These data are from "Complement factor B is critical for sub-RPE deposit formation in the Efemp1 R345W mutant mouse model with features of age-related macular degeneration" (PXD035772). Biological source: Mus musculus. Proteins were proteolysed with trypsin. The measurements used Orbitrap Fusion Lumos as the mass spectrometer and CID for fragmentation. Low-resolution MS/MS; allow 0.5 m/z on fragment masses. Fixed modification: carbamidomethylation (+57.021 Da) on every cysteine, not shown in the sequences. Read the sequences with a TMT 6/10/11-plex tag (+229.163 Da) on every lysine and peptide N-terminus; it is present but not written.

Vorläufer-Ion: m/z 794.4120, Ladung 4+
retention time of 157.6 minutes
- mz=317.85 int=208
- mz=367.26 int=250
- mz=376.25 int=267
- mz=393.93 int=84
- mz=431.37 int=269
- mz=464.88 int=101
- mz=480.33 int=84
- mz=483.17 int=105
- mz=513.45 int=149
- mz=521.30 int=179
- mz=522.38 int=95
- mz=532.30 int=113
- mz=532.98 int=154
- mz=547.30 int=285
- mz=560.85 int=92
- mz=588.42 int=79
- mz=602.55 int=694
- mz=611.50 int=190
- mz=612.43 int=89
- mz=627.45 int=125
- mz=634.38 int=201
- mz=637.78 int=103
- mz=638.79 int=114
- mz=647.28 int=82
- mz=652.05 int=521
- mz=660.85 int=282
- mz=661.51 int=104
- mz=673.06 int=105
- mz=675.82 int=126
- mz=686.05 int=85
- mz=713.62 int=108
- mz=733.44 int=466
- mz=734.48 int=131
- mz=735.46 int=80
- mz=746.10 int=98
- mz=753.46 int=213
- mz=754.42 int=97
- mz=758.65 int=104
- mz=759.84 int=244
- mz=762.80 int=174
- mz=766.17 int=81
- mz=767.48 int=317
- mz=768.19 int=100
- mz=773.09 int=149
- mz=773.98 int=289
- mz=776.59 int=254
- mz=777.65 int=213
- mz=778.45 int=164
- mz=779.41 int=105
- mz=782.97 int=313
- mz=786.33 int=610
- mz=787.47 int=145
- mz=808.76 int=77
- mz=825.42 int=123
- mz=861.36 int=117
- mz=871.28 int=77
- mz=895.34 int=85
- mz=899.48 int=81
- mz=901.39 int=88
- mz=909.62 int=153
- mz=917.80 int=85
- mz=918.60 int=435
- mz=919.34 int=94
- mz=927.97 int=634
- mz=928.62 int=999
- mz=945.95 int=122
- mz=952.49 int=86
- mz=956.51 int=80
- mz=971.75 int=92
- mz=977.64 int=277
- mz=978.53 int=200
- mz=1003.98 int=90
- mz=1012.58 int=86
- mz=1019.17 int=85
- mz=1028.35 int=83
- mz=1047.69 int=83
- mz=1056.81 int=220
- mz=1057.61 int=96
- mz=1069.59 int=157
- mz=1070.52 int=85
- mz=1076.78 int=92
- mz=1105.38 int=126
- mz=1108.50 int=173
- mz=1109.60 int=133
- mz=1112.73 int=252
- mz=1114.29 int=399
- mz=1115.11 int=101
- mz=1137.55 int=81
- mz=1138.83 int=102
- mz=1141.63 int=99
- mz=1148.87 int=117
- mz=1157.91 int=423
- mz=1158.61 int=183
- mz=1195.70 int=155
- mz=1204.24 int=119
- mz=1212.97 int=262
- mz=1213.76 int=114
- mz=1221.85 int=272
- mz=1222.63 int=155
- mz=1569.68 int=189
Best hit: GPHLVQSDGTVPFW[Trp->Kynurenin]AHAGNAIPSADQIR 0.85
Elemental formula: C138[13C]4H217N40[15N]O42; Calculated monoisotopic mass: 3173.6209 Da; Observed mass: 3173.619 Da
Ions assigned: {"b4++": 317.85, "y4-H2O": 513.45, "y5": 602.55, "b10++": 611.50, "b5": 733.44, "b5 13C": 734.48, "b13++": 782.97, "y7": 786.33, "y7 13C": 787.47, "y8": 899.48, "y17++": 927.97, "y18++": 977.64, "y19++": 1028.35, "y20++": 1056.81, "y21++": 1114.29, "b20++": 1138.83, "y11": 1141.63, "y22++": 1157.91, "y12 or y23-H2O++": 1212.97, "b10 or y23++": 1221.85}